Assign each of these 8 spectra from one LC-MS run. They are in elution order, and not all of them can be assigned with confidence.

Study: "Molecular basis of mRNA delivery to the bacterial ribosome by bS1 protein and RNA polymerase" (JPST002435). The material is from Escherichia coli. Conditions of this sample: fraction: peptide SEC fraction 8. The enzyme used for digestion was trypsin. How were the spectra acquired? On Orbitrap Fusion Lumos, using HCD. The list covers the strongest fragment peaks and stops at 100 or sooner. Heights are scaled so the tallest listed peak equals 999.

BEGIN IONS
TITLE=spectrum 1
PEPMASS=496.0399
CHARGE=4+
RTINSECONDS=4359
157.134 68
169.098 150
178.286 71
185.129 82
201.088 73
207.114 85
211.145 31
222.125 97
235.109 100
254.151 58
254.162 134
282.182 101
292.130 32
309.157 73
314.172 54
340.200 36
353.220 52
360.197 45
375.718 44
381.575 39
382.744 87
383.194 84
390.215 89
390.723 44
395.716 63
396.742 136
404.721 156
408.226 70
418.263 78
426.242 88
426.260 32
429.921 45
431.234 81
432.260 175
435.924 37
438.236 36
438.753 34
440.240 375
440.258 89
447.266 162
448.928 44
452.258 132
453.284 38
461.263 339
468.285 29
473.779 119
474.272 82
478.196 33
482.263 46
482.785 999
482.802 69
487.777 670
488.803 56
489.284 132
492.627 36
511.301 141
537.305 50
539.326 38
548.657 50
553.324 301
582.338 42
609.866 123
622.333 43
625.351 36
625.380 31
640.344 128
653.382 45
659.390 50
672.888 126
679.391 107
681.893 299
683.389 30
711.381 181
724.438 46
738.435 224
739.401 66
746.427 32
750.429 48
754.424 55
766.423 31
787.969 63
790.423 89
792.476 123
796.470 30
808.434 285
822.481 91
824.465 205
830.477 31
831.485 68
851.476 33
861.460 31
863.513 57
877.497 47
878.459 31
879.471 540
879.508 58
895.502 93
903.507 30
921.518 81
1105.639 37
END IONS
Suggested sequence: AVGSYR(+14.02)SVLELLNIPHAK
Chance of being right: 0.25
Other candidates: AVGSYRSVLE(+14.02)LLNIPHAK 0.05
The doubt is over which residue is modified.
Ions assigned, assuming the first: 396.74 [y(7) 2+], 792.48 [y(7)], 679.39 [y(6)], 474.27 [b(9) 2+], 877.50 [y(15) 2+], 453.28 [y(8) 2+], 340.20 [y(6) 2+]

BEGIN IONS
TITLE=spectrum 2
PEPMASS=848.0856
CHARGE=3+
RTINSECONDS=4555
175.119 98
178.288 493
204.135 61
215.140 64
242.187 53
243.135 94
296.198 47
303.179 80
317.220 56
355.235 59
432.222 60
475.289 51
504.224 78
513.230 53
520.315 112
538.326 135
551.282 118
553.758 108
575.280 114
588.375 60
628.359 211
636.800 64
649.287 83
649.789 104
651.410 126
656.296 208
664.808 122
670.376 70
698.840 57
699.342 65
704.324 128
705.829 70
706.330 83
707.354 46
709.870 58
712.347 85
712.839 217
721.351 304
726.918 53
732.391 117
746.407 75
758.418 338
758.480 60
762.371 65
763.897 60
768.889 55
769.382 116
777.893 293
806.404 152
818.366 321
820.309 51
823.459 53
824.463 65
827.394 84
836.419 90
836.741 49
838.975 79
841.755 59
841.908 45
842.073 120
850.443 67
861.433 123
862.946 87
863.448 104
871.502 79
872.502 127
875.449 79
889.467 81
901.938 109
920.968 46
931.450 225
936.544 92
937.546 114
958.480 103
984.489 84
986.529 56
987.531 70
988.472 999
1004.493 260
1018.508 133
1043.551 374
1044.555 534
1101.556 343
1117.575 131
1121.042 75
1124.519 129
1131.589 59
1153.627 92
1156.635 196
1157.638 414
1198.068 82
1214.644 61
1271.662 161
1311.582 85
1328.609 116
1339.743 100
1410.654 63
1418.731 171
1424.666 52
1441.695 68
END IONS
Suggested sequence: IHNGDMQQTVFGILGINEE(+14.02)EQR
Chance of being right: 0.80
Other candidates: IHNGDMQQTVFGILGINEEE(+14.02)QR 0.05
The doubt is over which residue is modified.
Ions assigned, assuming the first: 988.47 [y(8)], 1101.56 [y(9)], 818.37 [y(6)], 721.35 [b(13) 2+], 777.89 [b(14) 2+], 931.45 [y(7)], 712.84 [b(13)-NH3 2+], 656.30 [b(12)-NH3 2+], 1418.73 [y(12)], 1271.66 [y(11)], 806.40 [b(15) 2+], 1124.52 [b(10)], 704.32 [y(5)], 664.81 [b(12) 2+], 551.28 [y(9) 2+], 769.38 [b(14)-NH3 2+], 1328.61 [b(12)], 575.28 [y(4)], 553.76 [b(10)-H2O 2+], 863.45 [b(16) 2+ isotope], 175.12 [y(1)], 862.95 [b(16) 2+], 1311.58 [b(12)-NH3], 712.35 [b(13)-H2O 2+], 984.49 [b(18) 2+], 303.18 [y(2)], 504.22 [b(9)-H2O 2+], 1441.70 [b(13)], 1214.64 [y(10)], 432.22 [y(3)], 709.87 [y(12) 2+], 768.89 [b(14)-H2O 2+], 513.23 [b(9) 2+], 1424.67 [b(13)-NH3]

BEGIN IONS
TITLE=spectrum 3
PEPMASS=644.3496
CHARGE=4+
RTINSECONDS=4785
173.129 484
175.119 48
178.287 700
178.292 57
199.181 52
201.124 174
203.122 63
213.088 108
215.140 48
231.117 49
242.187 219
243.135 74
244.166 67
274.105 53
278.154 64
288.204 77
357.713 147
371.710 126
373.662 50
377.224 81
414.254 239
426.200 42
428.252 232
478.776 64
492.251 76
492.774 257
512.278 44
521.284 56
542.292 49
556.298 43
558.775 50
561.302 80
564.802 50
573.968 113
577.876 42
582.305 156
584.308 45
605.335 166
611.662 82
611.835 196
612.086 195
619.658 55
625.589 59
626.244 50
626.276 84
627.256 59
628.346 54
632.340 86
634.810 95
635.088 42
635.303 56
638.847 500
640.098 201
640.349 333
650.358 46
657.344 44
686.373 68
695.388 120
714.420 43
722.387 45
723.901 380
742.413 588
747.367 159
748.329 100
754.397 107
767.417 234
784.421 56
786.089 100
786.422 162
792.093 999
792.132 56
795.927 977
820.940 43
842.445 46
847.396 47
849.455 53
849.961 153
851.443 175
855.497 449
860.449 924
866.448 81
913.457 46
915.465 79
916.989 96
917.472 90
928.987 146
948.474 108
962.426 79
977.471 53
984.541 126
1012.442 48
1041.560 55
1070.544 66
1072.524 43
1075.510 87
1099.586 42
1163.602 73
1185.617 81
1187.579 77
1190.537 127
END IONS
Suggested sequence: SLLRE(+14.02)EIEGSGILSKDDIIDVMK
Chance of being right: 0.35
Other candidates: SLLREE(+14.02)IEGSGILSKDDIIDVMK 0.35; SLLR(+14.02)EEIEGSGILSKDDIIDVMK 0.20
The doubt is over which residue is modified.
Ions assigned, assuming the first: 792.09 [y(21) 3+], 795.93 [y(15) 2+], 860.45 [y(16) 2+], 742.41 [b(6)], 638.85 [y(11) 2+], 173.13 [a(2)], 855.50 [b(7)], 723.90 [y(13) 2+], 640.35 [prec-NH3 4+ isotope], 492.77 [b(8) 2+], 767.42 [y(14) 2+], 428.25 [b(7) 2+], 640.10 [prec-NH3 4+], 851.44 [y(16)-H2O 2+], 201.12 [b(2)], 605.34 [y(5)], 582.31 [y(10) 2+], 928.99 [b(17) 2+], 371.71 [b(6) 2+], 984.54 [b(8)], 695.39 [y(12) 2+], 573.97 [y(16) 3+], 948.47 [y(8)], 754.40 [y(20) 3+], 916.99 [y(17) 2+], 611.66 [y(17) 3+], 377.22 [y(3)], 1185.62 [b(11)], 492.25 [y(4)], 243.14 [internal EI], 1163.60 [y(10)], 278.15 [y(2)], 203.12 [internal VM-CO], 521.28 [b(9) 2+], 1041.56 [b(9)], 619.66 [b(17) 3+], 274.11 [internal EGS], 564.80 [b(10) 2+], 231.12 [internal VM], 542.29 [internal LRE(+14.02)E], 215.14 [internal EI-CO], 584.31 [b(11)-H2O 2+], 512.28 [b(9)-H2O 2+], 714.42 [a(6)], 1099.59 [b(20) 2+]

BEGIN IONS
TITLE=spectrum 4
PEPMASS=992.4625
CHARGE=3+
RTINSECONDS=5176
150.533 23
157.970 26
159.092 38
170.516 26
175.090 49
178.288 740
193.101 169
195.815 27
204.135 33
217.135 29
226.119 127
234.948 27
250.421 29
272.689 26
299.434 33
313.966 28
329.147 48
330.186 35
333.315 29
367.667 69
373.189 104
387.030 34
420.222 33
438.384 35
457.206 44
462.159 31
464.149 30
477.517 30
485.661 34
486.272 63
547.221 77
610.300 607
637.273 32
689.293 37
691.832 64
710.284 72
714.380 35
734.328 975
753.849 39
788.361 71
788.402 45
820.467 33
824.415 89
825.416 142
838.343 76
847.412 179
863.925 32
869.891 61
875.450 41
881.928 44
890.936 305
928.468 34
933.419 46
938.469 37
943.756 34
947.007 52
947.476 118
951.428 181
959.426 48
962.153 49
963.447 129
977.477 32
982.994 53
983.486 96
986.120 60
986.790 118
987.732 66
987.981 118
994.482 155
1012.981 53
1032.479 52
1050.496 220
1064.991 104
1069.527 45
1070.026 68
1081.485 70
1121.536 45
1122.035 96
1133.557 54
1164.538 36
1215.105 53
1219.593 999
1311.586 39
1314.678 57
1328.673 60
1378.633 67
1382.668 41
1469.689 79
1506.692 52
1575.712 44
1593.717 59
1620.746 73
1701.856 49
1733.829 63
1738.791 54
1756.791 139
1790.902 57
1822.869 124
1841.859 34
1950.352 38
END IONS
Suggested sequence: SAEQMYQLVNDVQSYPQFLPGC(+57.02)TGSR
Chance of being right: 0.99
Theoretical neutral mass: 2974.3589 Da | Explained intensity: 55% | Bonds covered: 15 of 25
Ions assigned: 1219.59 [y(11)], 734.33 [y(7)], 610.30 [y(11) 2+], 1050.50 [b(9)], 951.43 [b(8)], 847.41 [y(8)], 994.48 [y(9)], 1756.79 [b(15)], 963.45 [y(17) 2+], 226.12 [internal PQ], 986.79 [prec-NH3 3+], 373.19 [internal PQF], 1469.69 [y(13)], 547.22 [b(5)], 838.34 [b(7)], 710.28 [b(6)], 367.67 [y(7) 2+], 1070.03 [y(19) 2+ isotope], 1378.63 [b(12)], 691.83 [y(12) 2+], 486.27 [internal PQFL], 1593.72 [b(14)], 1133.56 [y(20) 2+], 1738.79 [b(15)-H2O], 1012.98 [y(18) 2+], 1506.69 [b(13)], 1032.48 [b(9)-H2O], 329.15 [internal AEQ], 933.42 [b(8)-H2O], 1069.53 [y(19) 2+], 457.21 [internal NDVQ], 1575.71 [b(14)-H2O], 1382.67 [y(12)], 1164.54 [b(10)], 420.22 [y(4)], 637.27 [y(6)]

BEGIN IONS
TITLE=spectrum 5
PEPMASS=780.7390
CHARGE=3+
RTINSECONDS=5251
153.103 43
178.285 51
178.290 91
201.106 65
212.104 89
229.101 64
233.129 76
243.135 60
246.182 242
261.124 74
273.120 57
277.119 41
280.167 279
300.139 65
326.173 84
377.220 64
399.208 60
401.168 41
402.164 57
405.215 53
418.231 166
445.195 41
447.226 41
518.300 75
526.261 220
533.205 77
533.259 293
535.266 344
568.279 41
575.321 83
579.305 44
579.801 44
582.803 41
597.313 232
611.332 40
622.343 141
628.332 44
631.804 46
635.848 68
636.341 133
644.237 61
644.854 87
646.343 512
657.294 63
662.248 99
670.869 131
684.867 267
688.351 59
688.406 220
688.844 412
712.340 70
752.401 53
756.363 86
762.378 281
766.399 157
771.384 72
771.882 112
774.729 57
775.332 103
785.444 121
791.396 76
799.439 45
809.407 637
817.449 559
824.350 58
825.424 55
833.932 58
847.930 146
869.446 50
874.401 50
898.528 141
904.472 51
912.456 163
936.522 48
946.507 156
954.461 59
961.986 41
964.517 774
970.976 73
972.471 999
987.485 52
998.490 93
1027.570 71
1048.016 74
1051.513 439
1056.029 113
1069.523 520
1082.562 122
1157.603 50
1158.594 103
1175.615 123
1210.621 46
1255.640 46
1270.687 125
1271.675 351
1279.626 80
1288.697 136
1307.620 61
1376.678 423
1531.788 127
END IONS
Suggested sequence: KFELGLEFPN(-17.03)LPYYIDGDVK
Chance of being right: 0.30
Ions assigned: 972.47 [y(8)], 964.52 [b(8)], 809.41 [y(7)], 817.45 [b(7)], 1069.52 [y(9)], 646.34 [y(6)], 1051.51 [y(9)-H2O], 1376.68 [y(12)], 688.84 [y(12) 2+], 1271.68 [b(11)], 535.27 [y(9) 2+], 533.26 [y(5)], 762.38 [y(13) 2+], 684.87 [b(12) 2+], 246.18 [y(2)], 526.26 [y(9)-H2O 2+], 688.41 [b(6)], 418.23 [y(4)], 766.40 [b(13) 2+], 946.51 [b(8)-H2O], 847.93 [b(14) 2+], 636.34 [b(11) 2+], 1531.79 [b(13)], 1158.59 [b(10)], 575.32 [b(5)], 1279.63 [y(11)], 791.40 [y(7)-H2O], 233.13 [internal PY-CO], 518.30 [b(4)], 1048.02 [b(18) 2+], 261.12 [internal PY], 201.11 [y(4)-NH3 2+], 377.22 [a(3)], 243.14 [internal EL], 954.46 [y(8)-H2O], 774.73 [prec-H2O 3+], 405.22 [b(3)], 904.47 [b(15) 2+], 936.52 [a(8)], 631.80 [y(11)-NH3 2+], 799.44 [b(7)-H2O], 579.80 [b(10) 2+], 628.33 [y(6)-H2O], 961.99 [b(16) 2+], 582.80 [y(10)-H2O 2+], 568.28 [internal PN(-17.03)LPY], 401.17 [internal IDGD], 277.12 [internal FE], 447.23 [internal FELG]

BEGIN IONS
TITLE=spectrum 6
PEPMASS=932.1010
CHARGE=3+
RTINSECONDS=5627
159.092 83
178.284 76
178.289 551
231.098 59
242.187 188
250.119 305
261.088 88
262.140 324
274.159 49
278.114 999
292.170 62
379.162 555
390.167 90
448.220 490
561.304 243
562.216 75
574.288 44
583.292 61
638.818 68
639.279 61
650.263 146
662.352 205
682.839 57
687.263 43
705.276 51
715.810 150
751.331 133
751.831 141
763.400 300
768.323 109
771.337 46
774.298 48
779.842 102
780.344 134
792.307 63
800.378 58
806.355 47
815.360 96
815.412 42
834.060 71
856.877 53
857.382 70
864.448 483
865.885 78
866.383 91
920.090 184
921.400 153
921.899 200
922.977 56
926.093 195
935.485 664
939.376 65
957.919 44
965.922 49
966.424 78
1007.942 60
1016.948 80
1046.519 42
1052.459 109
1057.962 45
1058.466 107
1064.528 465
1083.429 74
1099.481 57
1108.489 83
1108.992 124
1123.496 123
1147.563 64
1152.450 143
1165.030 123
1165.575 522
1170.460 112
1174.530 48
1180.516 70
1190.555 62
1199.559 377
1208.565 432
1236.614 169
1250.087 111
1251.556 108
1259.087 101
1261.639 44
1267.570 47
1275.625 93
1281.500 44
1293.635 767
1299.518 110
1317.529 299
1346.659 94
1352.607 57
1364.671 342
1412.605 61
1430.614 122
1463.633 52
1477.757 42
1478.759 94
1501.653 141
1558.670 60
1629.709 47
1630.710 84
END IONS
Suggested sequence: no reliable match

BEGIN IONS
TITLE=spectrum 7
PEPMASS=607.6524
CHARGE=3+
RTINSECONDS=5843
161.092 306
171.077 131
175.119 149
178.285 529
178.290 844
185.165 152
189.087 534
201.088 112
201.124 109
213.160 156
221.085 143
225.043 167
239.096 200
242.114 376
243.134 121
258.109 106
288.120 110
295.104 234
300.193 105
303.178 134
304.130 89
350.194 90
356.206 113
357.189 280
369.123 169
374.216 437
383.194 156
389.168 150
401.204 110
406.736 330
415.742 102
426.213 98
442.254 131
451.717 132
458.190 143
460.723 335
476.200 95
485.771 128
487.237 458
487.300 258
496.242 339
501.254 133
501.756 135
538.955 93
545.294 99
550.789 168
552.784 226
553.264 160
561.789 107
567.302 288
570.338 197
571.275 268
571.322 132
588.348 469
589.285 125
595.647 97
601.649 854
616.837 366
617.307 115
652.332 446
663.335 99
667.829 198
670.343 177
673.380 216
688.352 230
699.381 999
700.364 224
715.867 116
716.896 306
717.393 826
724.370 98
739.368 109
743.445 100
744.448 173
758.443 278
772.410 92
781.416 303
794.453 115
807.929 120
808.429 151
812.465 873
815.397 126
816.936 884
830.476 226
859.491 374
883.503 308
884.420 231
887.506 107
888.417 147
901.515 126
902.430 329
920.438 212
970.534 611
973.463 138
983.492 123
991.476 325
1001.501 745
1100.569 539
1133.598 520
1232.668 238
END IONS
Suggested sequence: no reliable match

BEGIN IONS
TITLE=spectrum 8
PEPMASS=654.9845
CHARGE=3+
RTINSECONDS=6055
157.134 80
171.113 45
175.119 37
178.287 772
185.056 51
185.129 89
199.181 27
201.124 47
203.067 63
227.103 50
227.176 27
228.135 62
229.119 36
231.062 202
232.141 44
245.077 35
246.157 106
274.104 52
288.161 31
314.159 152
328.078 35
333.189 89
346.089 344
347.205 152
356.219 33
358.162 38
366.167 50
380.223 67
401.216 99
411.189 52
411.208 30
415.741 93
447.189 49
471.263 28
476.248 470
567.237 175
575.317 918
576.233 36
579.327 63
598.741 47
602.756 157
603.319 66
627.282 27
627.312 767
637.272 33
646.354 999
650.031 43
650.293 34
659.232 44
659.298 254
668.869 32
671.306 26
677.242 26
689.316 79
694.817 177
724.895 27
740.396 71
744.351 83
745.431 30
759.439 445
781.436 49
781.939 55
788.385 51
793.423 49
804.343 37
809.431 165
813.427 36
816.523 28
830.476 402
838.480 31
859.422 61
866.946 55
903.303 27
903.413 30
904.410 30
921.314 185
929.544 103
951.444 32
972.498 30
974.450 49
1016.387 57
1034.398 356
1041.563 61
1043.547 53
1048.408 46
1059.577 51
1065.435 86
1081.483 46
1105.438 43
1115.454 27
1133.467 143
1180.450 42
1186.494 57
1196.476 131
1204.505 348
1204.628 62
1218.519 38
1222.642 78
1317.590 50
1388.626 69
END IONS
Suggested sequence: DDDPSFDELVALAVE(+14.02)TGR
Chance of being right: 0.75
Ions assigned: 646.35 [y(6)], 575.32 [y(5)], 476.25 [y(4)], 759.44 [y(7)], 830.48 [y(8)], 1034.40 [b(9)], 1204.51 [b(11)], 346.09 [b(3)], 231.06 [b(2)], 921.31 [b(8)], 809.43 [y(15) 2+], 1133.47 [b(10)], 929.54 [y(9)], 415.74 [y(8) 2+], 333.19 [y(3)], 185.13 [internal AL], 157.13 [internal AL-CO], 689.32 [internal PSFDEL], 1388.63 [b(13)], 380.22 [y(7) 2+], 203.07 [a(2)], 1016.39 [b(9)-H2O], 1186.49 [b(11)-H2O], 866.95 [y(16) 2+], 1317.59 [b(12)], 447.19 [internal DPSF], 171.11 [internal VA], 659.23 [b(6)-H2O], 232.14 [y(2)], 358.16 [internal DEL], 175.12 [y(1)], 576.23 [internal PSFDE], 245.08 [internal DE], 328.08 [b(3)-H2O], 288.16 [y(5) 2+], 1115.45 [b(10)-H2O], 903.30 [b(8)-H2O], 677.24 [b(6)]